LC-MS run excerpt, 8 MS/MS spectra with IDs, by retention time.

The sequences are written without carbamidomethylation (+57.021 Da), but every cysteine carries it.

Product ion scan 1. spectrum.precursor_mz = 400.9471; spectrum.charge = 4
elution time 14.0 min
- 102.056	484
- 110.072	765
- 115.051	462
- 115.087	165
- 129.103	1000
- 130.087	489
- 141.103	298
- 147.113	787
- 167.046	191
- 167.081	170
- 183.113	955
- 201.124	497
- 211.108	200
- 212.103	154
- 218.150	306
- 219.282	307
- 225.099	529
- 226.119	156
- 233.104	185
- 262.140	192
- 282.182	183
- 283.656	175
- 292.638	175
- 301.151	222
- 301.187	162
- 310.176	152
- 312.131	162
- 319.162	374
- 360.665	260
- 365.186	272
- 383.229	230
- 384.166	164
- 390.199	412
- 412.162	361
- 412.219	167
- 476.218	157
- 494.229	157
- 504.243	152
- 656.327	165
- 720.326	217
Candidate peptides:
1. EVVK[GG]SHSPEEM[Oxidation]AK | good
Calculated mass: 1599.7563 Da
Cleavages seen: 5 of 12
Source protein: Protein ABHD13 (ABHD13, Q7L211)
Organism: Homo sapiens
Annotation: 147.113 = y1, 218.150 = y2, 365.186 = y3, 494.229 = y4, 720.326 = y6, 360.665 = y6++, 129.103 = y1-H2O, 130.087 = y1-NH3, 301.187 = y3-CH4SO, 476.218 = y4-H2O, 656.327 = y6-CH4SO, 211.108 = b2-H2O, 310.176 = b3-H2O, 102.056 = a1, 201.124 = a2, 312.131 = internal-SHS, 110.072 = imm. H

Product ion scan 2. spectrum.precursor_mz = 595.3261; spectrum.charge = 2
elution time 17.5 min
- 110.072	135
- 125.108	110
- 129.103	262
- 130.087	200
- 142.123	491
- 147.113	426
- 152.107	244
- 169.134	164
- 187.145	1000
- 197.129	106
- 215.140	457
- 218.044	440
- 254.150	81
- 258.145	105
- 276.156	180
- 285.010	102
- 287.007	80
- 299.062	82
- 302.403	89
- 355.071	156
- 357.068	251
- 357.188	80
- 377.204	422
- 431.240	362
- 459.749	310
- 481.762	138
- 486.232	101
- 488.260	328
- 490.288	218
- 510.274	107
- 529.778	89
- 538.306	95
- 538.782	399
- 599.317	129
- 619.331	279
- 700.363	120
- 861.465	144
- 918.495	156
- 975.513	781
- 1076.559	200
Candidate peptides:
1. LTGGK[GG]EITEK | firm
Calculated mass: 1188.6350 Da
Cleavages seen: 9 of 9
Source protein: Replication factor C subunit 4 (RFC4, P35249)
Organism: Homo sapiens
Annotation: 147.113 = y1, 276.156 = y2, 377.204 = y3, 490.288 = y4, 619.331 = y5, 861.465 = y6, 431.240 = y6++, 918.495 = y7, 459.749 = y7++, 975.513 = y8, 488.260 = y8++, 1076.559 = y9, 538.782 = y9++, 215.140 = b2, 700.363 = b6, 129.103 = y1-H2O, 130.087 = y1-NH3, 258.145 = y2-H2O, 529.778 = y9-H2O++, 197.129 = b2-H2O, 254.150 = b3-H2O, 187.145 = a2, 357.188 = internal-GGK[GG], 486.232 = internal-GGK[GG]E

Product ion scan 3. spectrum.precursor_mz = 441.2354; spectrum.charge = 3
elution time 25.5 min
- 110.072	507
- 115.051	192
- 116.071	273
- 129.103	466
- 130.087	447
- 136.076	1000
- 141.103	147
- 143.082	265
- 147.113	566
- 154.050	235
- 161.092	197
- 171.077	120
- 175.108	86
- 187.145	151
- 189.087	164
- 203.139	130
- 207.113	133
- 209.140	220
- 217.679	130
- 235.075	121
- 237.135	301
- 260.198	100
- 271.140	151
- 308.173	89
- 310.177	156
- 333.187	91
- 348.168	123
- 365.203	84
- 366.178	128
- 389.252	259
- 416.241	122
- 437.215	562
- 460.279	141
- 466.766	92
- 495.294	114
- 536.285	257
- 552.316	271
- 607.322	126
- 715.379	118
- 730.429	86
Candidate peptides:
1. HVEAVAYYK[GG]K | firm
Calculated mass: 1320.6826 Da
Cleavages seen: 8 of 9
Source protein: Small glutamine-rich tetratricopeptide repeat-containing protein alpha (SGTA, O43765)
Organism: Homo sapiens
Annotation: 147.113 = y1, 389.252 = y2, 552.316 = y3, 715.379 = y4, 237.135 = b2, 366.178 = b3, 437.215 = b4, 536.285 = b5, 607.322 = b6, 129.103 = y1-H2O, 130.087 = y1-NH3, 348.168 = b3-H2O, 209.140 = a2, 110.072 = imm. H, 136.076 = imm. Y

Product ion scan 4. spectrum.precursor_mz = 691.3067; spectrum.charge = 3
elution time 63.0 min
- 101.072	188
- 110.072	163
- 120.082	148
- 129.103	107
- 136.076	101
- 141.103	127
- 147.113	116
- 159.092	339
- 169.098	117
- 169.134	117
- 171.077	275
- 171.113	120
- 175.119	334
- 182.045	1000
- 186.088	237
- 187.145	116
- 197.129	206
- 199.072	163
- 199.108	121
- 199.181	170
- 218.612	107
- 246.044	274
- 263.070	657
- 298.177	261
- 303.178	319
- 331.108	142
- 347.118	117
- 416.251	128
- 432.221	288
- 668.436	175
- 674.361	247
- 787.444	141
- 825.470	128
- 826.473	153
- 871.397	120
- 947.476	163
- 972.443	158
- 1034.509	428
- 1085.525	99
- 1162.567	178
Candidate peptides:
1. DM[Oxidation]WCSTLQSCLK[GG]EQR | firm
Calculated mass: 2070.8921 Da
Cleavages seen: 9 of 14
Source protein: Arf-GAP with Rho-GAP domain, ANK repeat and PH domain-containing protein 3 (ARAP3, Q8WWN8)
Organism: Homo sapiens
Annotation: 175.119 = y1, 303.178 = y2, 432.221 = y3, 674.361 = y4, 787.444 = y5, 947.476 = y6, 1034.509 = y7, 1162.567 = y8, 263.070 = b2, 199.072 = b2-CH4SO, 101.072 = imm. Q, 159.092 = imm. W

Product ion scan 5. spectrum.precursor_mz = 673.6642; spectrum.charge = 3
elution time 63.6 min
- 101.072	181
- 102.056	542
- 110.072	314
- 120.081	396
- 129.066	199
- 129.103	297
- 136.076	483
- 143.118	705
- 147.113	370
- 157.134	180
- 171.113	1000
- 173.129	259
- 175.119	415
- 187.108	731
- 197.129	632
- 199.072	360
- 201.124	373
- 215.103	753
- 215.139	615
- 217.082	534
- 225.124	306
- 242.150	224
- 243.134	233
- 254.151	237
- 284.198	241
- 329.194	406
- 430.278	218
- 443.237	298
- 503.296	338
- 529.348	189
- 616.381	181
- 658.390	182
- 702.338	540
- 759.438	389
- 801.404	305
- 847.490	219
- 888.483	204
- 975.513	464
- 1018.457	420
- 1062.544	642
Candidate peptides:
1. EIESEIDSEEELINK[GG]K | good
Calculated mass: 2017.9692 Da
Cleavages seen: 4 of 15
Source protein: DNA replication licensing factor MCM6 (MCM6, Q14566)
Organism: Homo sapiens
Annotation: 147.113 = y1, 503.296 = y3, 616.381 = y4, 243.134 = b2, 129.103 = y1-H2O, 225.124 = b2-H2O, 102.056 = a1, 215.139 = a2
Looks chimeric with: VALSSETEVALAR [z=2] - 171.113 = b2, 175.119 = y1, 284.198 = b3, 430.278 = y4, 529.348 = y5, 658.390 = y6, 759.438 = y7, 888.483 = y8, 975.513 = y9, 1062.544 = y10

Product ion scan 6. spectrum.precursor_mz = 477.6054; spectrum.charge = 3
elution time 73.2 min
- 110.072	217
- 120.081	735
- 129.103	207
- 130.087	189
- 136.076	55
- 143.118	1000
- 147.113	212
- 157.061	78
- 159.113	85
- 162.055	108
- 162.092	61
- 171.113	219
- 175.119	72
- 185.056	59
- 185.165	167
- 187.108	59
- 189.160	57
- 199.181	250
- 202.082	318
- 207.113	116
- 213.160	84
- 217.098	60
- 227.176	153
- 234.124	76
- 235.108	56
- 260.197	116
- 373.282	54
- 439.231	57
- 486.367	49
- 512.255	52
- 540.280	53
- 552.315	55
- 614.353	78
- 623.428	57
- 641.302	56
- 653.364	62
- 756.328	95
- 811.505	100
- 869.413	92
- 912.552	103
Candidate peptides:
1. GLSNFTSTHLLLK | firm
Calculated mass: 1429.7929 Da
Cleavages seen: 8 of 12
Source protein: Methyl-CpG-binding domain protein 4 (MBD4, O95243)
Organism: Homo sapiens
Annotation: 147.113 = y1, 260.197 = y2, 373.282 = y3, 486.367 = y4, 623.428 = y5, 811.505 = y7, 912.552 = y8, 171.113 = b2, 129.103 = y1-H2O, 130.087 = y1-NH3, 143.118 = a2, 199.181 = internal-LL-CO, 202.082 = internal-SN, 227.176 = internal-LL, 439.231 = internal-STHL, 110.072 = imm. H, 120.081 = imm. F
Looks chimeric with: FSVIILDEAHER [z=3] - 175.119 = y1, 235.108 = b2, 512.255 = y4, 641.302 = y5, 756.328 = y6, 869.413 = y7

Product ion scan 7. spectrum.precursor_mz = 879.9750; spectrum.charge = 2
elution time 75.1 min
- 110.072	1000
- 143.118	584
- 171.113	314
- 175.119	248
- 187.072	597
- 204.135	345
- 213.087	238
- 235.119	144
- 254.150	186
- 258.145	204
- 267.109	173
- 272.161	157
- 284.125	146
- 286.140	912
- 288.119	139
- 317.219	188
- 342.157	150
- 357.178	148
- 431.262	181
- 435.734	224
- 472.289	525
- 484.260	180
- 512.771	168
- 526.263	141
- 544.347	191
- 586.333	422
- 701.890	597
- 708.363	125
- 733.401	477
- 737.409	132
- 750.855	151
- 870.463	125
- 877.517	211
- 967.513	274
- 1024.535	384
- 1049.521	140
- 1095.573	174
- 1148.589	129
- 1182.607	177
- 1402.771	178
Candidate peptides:
1. GEVAPDAK[GG]SFVLNLGK | firm
Calculated mass: 1757.9312 Da
Cleavages seen: 8 of 15
Source protein: Galectin-1 (LGALS1, P09382)
Organism: Homo sapiens
Annotation: 204.135 = y2, 317.219 = y3, 431.262 = y4, 544.347 = y5, 877.517 = y8, 1402.771 = y12, 701.890 = y12++, 737.409 = y13++, 187.072 = b2, 286.140 = b3, 357.178 = b4, 258.145 = a3, 284.125 = internal-APD, 526.263 = internal-PDAK[GG]
Looks chimeric with: GLTEGLHGFHVHEFGDNTAGCTSAGPHFNPLSR [z=4] - 171.113 = b2, 175.119 = y1, 272.161 = b3, 472.289 = y4, 586.333 = y5, 733.401 = y6, 870.463 = y7, 967.513 = y8, 1024.535 = y9, 1049.521 = b10, 1095.573 = y10, 1148.589 = b11, 1182.607 = y11

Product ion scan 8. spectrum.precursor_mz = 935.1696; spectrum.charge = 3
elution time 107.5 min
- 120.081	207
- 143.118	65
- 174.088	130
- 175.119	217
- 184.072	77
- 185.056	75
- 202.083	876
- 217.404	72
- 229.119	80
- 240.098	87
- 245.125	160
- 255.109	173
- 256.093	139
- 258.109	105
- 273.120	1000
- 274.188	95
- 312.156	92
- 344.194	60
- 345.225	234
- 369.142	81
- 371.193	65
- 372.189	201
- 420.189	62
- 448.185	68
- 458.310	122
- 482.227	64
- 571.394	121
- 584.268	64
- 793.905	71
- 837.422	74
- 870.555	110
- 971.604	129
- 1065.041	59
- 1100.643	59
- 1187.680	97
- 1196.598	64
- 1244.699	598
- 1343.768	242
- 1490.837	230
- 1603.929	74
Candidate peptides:
1. NSAVETVEQELLFVGSETGK[GG]LLAVR | firm
Calculated mass: 2802.4763 Da
Cleavages seen: 16 of 24
Source protein: Probable ATP-dependent RNA helicase DDX52 (DDX52, Q9Y2R4)
Organism: Homo sapiens
Annotation: 175.119 = y1, 274.188 = y2, 345.225 = y3, 458.310 = y4, 571.394 = y5, 870.555 = y7, 971.604 = y8, 1100.643 = y9, 1187.680 = y10, 1244.699 = y11, 1343.768 = y12, 1490.837 = y13, 1603.929 = y14, 202.083 = b2, 273.120 = b3, 372.189 = b4, 184.072 = b2-H2O, 185.056 = b2-NH3, 255.109 = b3-H2O, 256.093 = b3-NH3, 584.268 = b6-H2O, 174.088 = a2, 245.125 = a3, 344.194 = a4, 229.119 = internal-VE, 240.098 = internal-EQ-H2O, 258.109 = internal-EQ, 371.193 = internal-QEL, 120.081 = imm. F

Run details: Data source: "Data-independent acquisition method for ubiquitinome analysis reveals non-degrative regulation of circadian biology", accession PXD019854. Species: Homo sapiens. Recorded for this sample: strain: U2OS; material: cells; treatment: MG132 (proteasome inhibitor); dose: 10 µM; time: 4 h; medium: DMEM with 10% fetal bovine serum; extract: diGly (K-ε-GG) antibody enrichment; fraction: pool P1. The peptides come from proteins digested with trypsin. Instrument: Q Exactive (fragmentation by HCD).